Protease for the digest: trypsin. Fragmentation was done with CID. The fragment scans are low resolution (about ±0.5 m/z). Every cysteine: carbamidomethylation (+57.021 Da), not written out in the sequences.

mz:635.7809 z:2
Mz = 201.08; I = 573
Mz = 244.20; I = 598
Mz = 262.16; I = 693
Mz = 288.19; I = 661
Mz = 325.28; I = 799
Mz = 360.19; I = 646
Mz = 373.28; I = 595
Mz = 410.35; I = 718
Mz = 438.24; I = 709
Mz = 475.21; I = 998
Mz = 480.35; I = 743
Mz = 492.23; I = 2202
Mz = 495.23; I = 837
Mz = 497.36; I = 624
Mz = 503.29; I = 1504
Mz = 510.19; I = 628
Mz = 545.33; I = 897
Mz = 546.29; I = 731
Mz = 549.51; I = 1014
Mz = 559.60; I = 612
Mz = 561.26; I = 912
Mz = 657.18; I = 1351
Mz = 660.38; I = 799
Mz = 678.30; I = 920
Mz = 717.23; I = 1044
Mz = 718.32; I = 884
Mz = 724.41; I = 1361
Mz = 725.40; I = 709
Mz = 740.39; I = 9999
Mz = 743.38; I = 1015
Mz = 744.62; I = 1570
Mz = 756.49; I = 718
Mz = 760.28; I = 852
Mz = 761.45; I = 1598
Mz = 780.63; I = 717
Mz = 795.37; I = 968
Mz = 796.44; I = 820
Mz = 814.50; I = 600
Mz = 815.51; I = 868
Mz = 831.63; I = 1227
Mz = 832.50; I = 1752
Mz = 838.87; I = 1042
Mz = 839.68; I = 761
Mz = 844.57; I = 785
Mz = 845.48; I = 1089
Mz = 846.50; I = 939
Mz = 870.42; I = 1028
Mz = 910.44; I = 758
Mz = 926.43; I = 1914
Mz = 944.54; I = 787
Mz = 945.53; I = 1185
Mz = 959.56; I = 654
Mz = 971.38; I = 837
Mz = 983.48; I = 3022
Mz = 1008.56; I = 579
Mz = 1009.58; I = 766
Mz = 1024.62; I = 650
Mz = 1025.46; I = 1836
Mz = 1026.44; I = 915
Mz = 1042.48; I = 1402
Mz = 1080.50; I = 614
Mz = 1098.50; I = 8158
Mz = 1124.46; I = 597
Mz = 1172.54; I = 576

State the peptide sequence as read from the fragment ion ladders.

For precursor m/z 635.7809 and charge 2+: neutral mass 1269.547 Da.

y ladder, starting at 19.018 for water plus a proton, read from the C-terminus:
y2 262.16: +243.14 = perhaps D + K/Q, or E + N, or G + W, or R + S (order unknown)
y4 492.23: +230.07 = perhaps D + D, or E + T, or M + V (order unknown)
y6 740.39: +248.16 = perhaps F + T, or M(+15.99) + T (order unknown)
y7 926.43: +186.04 = W
y8 983.48: +57.05 = G
y9 1098.50: +115.02 = D
MH+ exceeds the last y ion by 172.05, corresponding to perhaps A + T, or D + G (order unknown)

From a start of one proton (1.007), the b ions read from the N-terminal end:
b? 288.19: +287.18 = perhaps M + R, or T + W (order unknown)
b? 678.30: +390.11 = a gap, left open
b? 1009.58: +331.28 = a gap, left open
b? 1124.46: +114.88 = D
(MH+ - H2O) less the final b ion: 128.08 = K/Q

b 678.30 plus y 740.39 differs from the neutral mass plus two protons by 147.13 = F
b 678.30 plus y 492.23 differs from the neutral mass plus two protons by 101.03 = T

Combined: <172.05>DGWFT<230.07>D(K/Q). These steps give only the mass of each gap.

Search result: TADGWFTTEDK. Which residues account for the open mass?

- TA: calculated 172.085, observed 172.05
- TE: calculated 230.090, observed 230.07
Peptide mass: 1269.551 Da (calculated).

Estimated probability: 99%
Annotated peaks: y2 = 262.16, y4 = 492.23, y6 = 740.39, y7 = 926.43, y8 = 983.48, y9 = 1098.50, b3 = 288.19, b6 = 678.30, b9 = 1009.58, b10 = 1124.46, y2-H2O = 244.20, y3-H2O = 373.28, y4-NH3 = 475.21, y9-H2O = 1080.50, b6-H2O = 660.38